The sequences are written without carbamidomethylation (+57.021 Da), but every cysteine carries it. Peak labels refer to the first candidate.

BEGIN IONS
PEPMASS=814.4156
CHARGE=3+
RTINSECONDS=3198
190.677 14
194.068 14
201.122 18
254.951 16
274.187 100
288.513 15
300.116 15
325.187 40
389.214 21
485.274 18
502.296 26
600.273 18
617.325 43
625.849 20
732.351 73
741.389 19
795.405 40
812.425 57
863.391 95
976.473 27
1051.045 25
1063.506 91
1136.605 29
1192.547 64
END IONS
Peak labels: int. LS at 201.122; y_2 at 274.187; int. PLN at 325.187; y_3 at 389.214; b_5 at 485.274; y_4 at 502.296; y_5 at 617.325; y_6 at 732.351; b_7 at 741.389; b_8-NH3 at 795.405; b_8 at 812.425; y_7 at 863.391; y_8 at 976.473; y_9 at 1063.506; b_11 at 1136.605; y_10 at 1192.547
Best hit: VLSANQQAPLNIESLMDDIDVR - 0.99
Modified residues: none
Monoisotopic mass: 2440.2268 Da
Precursor mass error: -0.7 ppm
Explained intensity: 85%
Bond coverage: 13 of 21
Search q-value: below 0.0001
Taxon: Chaetomium thermophilum
Observed mass: 2440.225 Da
Residues the ladder does not order: V1-N5, P9-N11, V21-R22

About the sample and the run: organism=Thermochaetoides thermophila. Digestion of the proteins employed trypsin. How were the spectra acquired? On Orbitrap Fusion Lumos, using HCD.